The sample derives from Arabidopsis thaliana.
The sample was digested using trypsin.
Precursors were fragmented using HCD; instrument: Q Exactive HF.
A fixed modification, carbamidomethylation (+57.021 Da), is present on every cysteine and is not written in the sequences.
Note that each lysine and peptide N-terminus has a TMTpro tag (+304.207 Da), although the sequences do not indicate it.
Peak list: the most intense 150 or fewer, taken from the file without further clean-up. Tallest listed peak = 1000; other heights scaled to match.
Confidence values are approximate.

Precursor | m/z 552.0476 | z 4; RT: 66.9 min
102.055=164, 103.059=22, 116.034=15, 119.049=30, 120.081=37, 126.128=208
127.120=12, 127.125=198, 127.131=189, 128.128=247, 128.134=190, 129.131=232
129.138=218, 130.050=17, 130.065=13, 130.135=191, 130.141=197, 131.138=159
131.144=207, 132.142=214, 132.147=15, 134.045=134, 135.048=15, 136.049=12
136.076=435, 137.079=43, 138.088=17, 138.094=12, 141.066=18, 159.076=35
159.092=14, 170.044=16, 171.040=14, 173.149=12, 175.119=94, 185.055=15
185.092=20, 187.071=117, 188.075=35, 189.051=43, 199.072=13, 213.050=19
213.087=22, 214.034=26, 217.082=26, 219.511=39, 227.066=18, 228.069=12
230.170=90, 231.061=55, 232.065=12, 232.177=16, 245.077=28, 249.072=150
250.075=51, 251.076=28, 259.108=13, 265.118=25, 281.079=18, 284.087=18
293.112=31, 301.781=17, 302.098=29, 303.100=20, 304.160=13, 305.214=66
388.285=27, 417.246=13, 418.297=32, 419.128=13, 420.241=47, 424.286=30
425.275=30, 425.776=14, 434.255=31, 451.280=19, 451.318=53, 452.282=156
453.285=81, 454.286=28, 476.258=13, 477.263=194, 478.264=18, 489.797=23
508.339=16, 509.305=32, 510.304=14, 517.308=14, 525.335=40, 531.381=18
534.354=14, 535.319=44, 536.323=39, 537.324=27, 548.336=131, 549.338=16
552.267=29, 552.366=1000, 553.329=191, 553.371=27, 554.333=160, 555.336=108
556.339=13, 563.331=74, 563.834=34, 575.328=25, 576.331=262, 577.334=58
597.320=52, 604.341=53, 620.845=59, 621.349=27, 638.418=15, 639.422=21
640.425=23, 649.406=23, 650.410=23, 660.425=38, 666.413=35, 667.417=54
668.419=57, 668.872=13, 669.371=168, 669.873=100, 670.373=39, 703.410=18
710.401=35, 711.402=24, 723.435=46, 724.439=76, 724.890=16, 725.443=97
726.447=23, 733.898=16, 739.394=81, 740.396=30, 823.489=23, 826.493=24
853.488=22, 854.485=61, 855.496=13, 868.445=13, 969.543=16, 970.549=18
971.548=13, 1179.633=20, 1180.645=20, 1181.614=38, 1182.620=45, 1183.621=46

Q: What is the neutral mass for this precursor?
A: Subtract 1.00728 from the m/z and multiply the result by 4: 2204.161 Da.

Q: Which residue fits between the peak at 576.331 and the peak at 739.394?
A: A gap of 163.063 fits tyrosine (Y), residue mass 163.063.

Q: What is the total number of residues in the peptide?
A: A total of 13 residues.

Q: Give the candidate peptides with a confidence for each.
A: DGVYEPDFEKLER
Probability correct: 99%

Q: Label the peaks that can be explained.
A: 136.076 (Imm-Y); 576.331 (b3); 128.128 (tag reporter); 129.131 (tag reporter); 129.138 (tag reporter); 132.142 (tag reporter); 126.128 (tag reporter); 131.144 (tag reporter); 127.125 (tag reporter); 130.141 (tag reporter); 477.263 (b2); 130.135 (tag reporter); 128.134 (tag reporter); 127.131 (tag reporter); 669.371 (y8(2+)); 102.055 (Imm-E); 131.138 (tag reporter); 548.336 (a3); 669.873 (y8(2+) 13C); 175.119 (y1); 739.394 (b4); 563.331 (y6(2+)); 305.214 (cleaved tag); 620.845 (y7(2+)); 577.334 (b3 13C); 420.241 (b1); 137.079 (Imm-Y 13C); 670.373 (y8(2+) 13C2); 120.081 (Imm-F); 563.834 (y6(2+) 13C); 425.275 (y4(2+)); 740.396 (b4 13C); 621.349 (y7(2+) 13C); 711.402 (a4); 489.797 (y5(2+)); 103.059 (Imm-E 13C); 478.264 (b2 13C); 724.890 (y9-H2O(2+)); 733.898 (y9(2+)); 549.338 (a3 13C); 132.147 (tag reporter); 425.776 (y4(2+) 13C); 868.445 (b5); 304.160 (y2); 417.246 (y3); 127.120 (tag reporter)
Probable second peptide in the scan: EYIDEVSTQLR, 3+, precursor 552.96. Ions: 517.308 (y4); 597.320 (b2); 604.341 (y5); 703.410 (y6); 710.401 (b3)